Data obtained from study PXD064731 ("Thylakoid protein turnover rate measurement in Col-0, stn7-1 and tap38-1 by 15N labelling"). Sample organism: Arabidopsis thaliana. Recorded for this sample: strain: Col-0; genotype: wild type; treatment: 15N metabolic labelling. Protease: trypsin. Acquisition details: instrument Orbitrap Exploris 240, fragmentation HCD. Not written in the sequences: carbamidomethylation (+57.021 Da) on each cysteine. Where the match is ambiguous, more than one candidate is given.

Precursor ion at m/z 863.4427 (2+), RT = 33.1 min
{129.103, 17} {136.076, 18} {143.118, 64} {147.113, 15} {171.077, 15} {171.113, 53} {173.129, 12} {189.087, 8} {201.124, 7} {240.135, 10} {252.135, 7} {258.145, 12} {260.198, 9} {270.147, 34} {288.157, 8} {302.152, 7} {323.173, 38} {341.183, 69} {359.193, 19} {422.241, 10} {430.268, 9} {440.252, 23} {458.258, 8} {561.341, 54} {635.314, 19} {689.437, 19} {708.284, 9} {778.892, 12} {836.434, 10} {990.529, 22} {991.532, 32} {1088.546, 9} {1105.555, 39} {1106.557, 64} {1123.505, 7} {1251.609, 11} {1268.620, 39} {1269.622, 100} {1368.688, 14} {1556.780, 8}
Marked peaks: 147.113 is y1, 260.198 is y2, 561.341 is y5, 689.437 is y6, 990.529 is y9, 1105.555 is y10, 1268.620 is y11, 171.113 is b2, 258.145 is b3, 359.193 is b4, 458.258 is b5, 129.103 is y1-H2O, 240.135 is b3-H2O, 341.183 is b4-H2O, 440.252 is b5-H2O, 143.118 is a2, 430.268 is a5, 171.077 is int ST-H2O, 173.129 is int TV-CO, 189.087 is int ST, 201.124 is int TV, 270.147 is int VST-H2O, 288.157 is int VST, 302.152 is int PGF, 136.076 is imm Y
Likeliest peptide: AVSTVYN[Deamidated]GEDKPGFLK (very high, 99%)
PTMs: deamidation on N7
Elemental formula: C78H120N18O26
Theoretical neutral mass: 1724.8621 Da
Precursor mass error: +5.1 ppm
Backbone bonds with an ion: 10 of 15
Precursor neutral mass: 1724.871 Da
Residues whose order the peaks leave open: A1-V2, G8-D10, P12-F14